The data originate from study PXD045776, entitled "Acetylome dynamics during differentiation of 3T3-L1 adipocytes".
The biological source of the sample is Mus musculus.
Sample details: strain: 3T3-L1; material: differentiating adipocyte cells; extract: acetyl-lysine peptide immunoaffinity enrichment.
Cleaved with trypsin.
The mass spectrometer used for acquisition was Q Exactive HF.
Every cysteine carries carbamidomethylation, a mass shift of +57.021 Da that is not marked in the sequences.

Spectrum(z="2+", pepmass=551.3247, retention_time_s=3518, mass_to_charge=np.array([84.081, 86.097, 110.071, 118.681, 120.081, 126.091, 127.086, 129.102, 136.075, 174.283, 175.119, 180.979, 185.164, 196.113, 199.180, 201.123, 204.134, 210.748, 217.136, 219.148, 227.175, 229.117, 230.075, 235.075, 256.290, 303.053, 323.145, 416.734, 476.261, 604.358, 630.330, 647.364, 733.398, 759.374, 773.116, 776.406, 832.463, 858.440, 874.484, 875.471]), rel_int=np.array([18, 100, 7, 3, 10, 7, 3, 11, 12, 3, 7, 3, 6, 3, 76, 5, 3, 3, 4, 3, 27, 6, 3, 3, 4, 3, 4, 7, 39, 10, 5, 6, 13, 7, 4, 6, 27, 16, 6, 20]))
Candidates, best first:
  IIVEK[Carbamyl]PFGR, probable, 90%
PTMs: carbamylation on K5
Chemical formula: C51H84N14O13
Calculated mass: 1100.6342 Da
Share of listed intensity explained: 65%
Bonds covered: 5 of 8
Residues the ladder does not order: P6-G8
Explained peaks:
y1+	175.119
y4+	476.261
y5+	647.364
y6+	776.406
y7+	875.471
b2+	227.175
y5-NH3+	630.330
y6-NH3+	759.374
y7-NH3+	858.440
a2+	199.180
internal VE-CO	201.123
internal VE	229.117
L/I immonium	86.097
F immonium	120.081